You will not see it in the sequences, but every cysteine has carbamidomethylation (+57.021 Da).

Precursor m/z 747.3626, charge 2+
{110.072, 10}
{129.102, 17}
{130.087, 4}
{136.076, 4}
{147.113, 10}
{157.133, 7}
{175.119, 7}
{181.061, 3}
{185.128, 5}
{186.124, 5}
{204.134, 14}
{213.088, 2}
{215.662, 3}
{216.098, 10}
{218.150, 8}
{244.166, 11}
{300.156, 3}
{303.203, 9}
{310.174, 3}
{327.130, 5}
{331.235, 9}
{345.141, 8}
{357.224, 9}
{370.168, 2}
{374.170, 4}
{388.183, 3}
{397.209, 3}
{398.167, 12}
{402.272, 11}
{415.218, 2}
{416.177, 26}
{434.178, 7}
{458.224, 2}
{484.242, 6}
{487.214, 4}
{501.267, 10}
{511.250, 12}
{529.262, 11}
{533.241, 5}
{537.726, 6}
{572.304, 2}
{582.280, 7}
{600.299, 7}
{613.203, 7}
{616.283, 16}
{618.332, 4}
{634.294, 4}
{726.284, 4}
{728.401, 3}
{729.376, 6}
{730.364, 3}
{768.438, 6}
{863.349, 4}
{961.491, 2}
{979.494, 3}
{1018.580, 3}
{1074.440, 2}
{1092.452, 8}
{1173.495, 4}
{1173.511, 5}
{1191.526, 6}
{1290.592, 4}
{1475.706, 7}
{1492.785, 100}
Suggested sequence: MS[Formyl]GGDHIHAGTVVGK (confidence 50%) / [Formyl]-MSGGDHIHAGTVVGK (confidence 35%)
The peaks do not settle the modification site.
Fragment assignments for the first candidate: 110.072: imm(H), 129.102: y1-H2O, 130.087: y1-NH3, 147.113: y1, 186.124: y2-H2O, 204.134: y2, 303.203: y3, 402.272: y4, 537.726: b11-H2O^2, 613.203: b6, 726.284: b7, 768.438: y8, 863.349: b8, 1018.580: y10, 1074.440: b11-H2O, 1092.452: b11, 1173.511: b12-H2O, 1191.526: b12, 1290.592: b13

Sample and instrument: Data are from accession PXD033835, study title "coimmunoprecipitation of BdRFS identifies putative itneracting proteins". The biological material was derived from Brachypodium distachyon. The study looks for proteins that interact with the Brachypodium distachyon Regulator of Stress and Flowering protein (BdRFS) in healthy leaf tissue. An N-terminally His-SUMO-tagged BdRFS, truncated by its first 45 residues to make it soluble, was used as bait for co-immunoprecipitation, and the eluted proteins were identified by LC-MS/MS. Experimental condition: material: leaf; health: healthy; extract: co-immunoprecipitation eluate, in-gel trypsin digest. Cleaved with trypsin. The spectra were recorded on Q Exactive HF. Multiply charged fragments may be listed at their singly charged m/z, since the data were charge-deconvoluted.